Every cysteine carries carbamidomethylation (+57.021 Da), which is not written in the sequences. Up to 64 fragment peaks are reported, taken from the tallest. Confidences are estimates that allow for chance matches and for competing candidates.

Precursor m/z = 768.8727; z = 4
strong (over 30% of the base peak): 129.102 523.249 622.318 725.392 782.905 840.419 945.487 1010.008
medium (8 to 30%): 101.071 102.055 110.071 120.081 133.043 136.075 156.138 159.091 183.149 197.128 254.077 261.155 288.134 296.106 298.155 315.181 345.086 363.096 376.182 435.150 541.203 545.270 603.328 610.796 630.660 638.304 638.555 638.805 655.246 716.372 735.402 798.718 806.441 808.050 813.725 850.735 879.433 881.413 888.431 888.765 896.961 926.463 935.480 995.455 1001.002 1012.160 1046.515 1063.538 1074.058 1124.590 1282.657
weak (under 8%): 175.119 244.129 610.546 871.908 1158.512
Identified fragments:
175.119	y(1) +R
725.392	y(13)++
782.905	y(14)++ +D
840.419	y(15)++ +D
896.961	y(16)++ +L
945.487	y(17)++ +P
630.660	y(17)+++
1010.008	y(18)++ +E
1074.058	y(19)++ +K
716.372	y(19)+++
363.096	b(3) +DSC
1001.002	y(18)-H2O++
345.086	b(3)-H2O
244.129	int. GSV
545.270	int. TWKE
102.055	E immonium
133.043	C(cam) immonium
136.075	Y immonium
159.091	W immonium
Hits: {"DSCYLTWKEPLDDGGSVITNYVVERR": 0.90}
Modified residues: only the fixed ones
Calculated mass: 3071.4658 Da
Error: -1.4 ppm
Matched intensity: 41%
Backbone bonds with an ion: 9 of 25
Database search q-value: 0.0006
Source protein: Titin (TTN, Q8WZ42)
Residues: 18251-18276
Neutral mass: 3071.462 Da
Stretches of unproven order: D1-C3, Y4-W7, G14-R25

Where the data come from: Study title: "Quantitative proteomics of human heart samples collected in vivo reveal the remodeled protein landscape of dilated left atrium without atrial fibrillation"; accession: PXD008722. organism=Homo sapiens. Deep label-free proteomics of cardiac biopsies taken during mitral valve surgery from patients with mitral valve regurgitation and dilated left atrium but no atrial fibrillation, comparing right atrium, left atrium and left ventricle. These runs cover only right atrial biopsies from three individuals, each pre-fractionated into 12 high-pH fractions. Sample details: material: right atrium biopsy; clinical group: mitral valve regurgitation; fraction: 11. Enzyme used for proteolysis: trypsin. MS/MS on Q Exactive, fragmentation by HCD.